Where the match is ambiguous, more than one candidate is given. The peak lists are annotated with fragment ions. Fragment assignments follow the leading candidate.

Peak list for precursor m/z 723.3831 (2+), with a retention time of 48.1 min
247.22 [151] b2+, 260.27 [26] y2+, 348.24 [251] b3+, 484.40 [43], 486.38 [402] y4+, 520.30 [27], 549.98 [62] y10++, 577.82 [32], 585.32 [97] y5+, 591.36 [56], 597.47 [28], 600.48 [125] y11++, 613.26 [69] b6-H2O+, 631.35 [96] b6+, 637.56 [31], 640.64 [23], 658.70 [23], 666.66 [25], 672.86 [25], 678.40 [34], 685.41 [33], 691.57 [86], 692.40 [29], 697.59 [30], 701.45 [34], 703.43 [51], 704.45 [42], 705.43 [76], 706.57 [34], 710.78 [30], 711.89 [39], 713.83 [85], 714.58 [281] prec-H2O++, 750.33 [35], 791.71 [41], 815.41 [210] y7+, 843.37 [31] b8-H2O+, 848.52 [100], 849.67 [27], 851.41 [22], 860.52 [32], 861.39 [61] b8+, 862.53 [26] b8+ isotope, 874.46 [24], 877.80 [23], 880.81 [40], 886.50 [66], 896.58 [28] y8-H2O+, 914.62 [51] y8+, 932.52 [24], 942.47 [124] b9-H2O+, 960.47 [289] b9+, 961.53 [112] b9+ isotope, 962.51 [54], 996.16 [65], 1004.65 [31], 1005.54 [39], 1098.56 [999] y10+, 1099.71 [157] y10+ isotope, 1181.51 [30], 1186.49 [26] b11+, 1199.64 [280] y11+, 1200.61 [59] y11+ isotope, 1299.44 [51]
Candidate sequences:
#1 M[Oxidation]VTPSVTEVPELK (confidence 0.99)
Mods: oxidation on M1
Molecular formula: C63H108N14O22S
Precursor error: +2.3 ppm
Matched intensity: 71%
Bonds covered: 7 of 12
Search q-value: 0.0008
Source protein: Small integral membrane protein 12 (A0A8W8I8H8)
Location: 59-71
Measured neutral mass: 1444.752 Da
Residues whose order the peaks leave open: M1-V2, P4-S5, T7-E8, P10-E11, L12-K13

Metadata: The biological material was derived from Magallana gigas. Sample conditions: material: gill mitochondria. Digestion was done with trypsin. Precursors were fragmented using CID. Fragment tolerance: 0.5 m/z.